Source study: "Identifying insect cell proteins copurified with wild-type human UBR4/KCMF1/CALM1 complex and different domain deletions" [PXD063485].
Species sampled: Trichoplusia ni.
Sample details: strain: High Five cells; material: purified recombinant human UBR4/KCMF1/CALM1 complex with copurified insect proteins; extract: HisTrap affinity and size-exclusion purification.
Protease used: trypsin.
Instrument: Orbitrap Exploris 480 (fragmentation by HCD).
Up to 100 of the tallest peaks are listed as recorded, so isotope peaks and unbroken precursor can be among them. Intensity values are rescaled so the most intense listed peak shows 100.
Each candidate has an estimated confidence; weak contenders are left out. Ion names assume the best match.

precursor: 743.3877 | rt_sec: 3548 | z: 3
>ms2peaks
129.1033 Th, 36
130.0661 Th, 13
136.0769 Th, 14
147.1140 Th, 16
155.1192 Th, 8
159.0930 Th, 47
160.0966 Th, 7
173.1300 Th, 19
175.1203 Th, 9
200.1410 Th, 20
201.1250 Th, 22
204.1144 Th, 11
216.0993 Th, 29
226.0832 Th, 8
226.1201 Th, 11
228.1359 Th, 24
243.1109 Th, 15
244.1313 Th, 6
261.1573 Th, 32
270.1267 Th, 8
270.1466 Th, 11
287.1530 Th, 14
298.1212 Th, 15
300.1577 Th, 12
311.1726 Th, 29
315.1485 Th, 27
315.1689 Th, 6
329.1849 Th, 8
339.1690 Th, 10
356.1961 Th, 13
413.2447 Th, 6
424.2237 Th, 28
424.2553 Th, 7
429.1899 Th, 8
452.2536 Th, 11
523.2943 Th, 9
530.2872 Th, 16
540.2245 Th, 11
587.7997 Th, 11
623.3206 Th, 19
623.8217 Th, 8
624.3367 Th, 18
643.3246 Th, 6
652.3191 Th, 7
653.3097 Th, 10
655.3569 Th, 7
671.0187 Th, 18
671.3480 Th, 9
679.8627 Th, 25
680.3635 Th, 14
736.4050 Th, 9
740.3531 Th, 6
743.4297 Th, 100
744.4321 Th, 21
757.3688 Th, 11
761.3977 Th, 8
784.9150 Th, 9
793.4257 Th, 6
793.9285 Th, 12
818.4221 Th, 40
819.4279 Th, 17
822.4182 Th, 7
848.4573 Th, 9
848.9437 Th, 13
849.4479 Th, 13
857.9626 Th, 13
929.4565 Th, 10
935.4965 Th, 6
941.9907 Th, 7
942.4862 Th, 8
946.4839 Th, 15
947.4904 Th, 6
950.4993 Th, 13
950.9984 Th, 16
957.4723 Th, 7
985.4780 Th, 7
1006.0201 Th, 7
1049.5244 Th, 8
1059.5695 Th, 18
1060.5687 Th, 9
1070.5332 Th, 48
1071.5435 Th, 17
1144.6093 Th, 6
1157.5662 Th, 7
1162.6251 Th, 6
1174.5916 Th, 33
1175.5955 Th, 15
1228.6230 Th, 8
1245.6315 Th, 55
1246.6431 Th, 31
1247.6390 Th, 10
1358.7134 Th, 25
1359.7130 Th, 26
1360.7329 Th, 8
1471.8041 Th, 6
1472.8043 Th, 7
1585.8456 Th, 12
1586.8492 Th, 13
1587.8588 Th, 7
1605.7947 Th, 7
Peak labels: 147.11 y1; 261.16 y2; 424.22 y3; 523.29 y4; 624.34 y5; 761.40 y6; 818.42 y7; 946.48 y8; 1059.57 y9; 530.29 y9++; 1174.59 y10; 587.80 y10++; 1245.63 y11; 623.32 y11++; 1358.71 y12; 679.86 y12++; 1471.80 y13; 736.41 y13++; 1585.85 y14; 793.43 y14++; 950.50 y16++; 201.13 b2; 329.18 b3; 643.32 b5; 757.37 b6; 129.10 y1-H2O; 244.13 y2-NH3; 929.46 y8-NH3; 1157.57 y10-NH3; 784.92 y14-NH3++; 848.46 y15-H2O++; 848.94 y15-NH3++; 941.99 y16-NH3++; 1006.02 y17-NH3++; 1049.52 y18-NH3++; 311.17 b3-H2O; 173.13 a2; 200.14 NL-CO internal; 216.10 SQ internal; 228.14 NL internal; 243.11 QN internal; 287.15 QW-CO internal; 300.16 LAD internal; 315.15 QW internal; 356.20 QNL internal; 413.24 LLAD internal; 429.19 WQN internal; 136.08 Imm-Y; 159.09 Imm-W; 160.10 Imm-W isotope; 623.82 y11++ isotope; 680.36 y12++ isotope; 793.93 y14++ isotope; 819.43 y7 isotope; 849.45 y15-NH3++ isotope; 942.49 y16-NH3++ isotope; 947.49 y8 isotope; 951.00 y16++ isotope; 1060.57 y9 isotope; 1175.60 y10 isotope; 1246.64 y11 isotope; 1247.64 y11 2nd isotope; 1359.71 y12 isotope; 1472.80 y13 isotope; 1586.85 y14 isotope; 1587.86 y14 2nd isotope
Candidates:
1. ISQWQNLLADLQGHTVYNK [99%]
Modified residues: none
Error: +1.2 ppm
Matched intensity: 70%
Bonds covered: 16 of 18
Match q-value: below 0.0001
Protein: [histone H3]-trimethyl-L-lysine(9) demethylase (LOC113505720, A0A7E5WVY9)
Observed mass: 2227.141 Da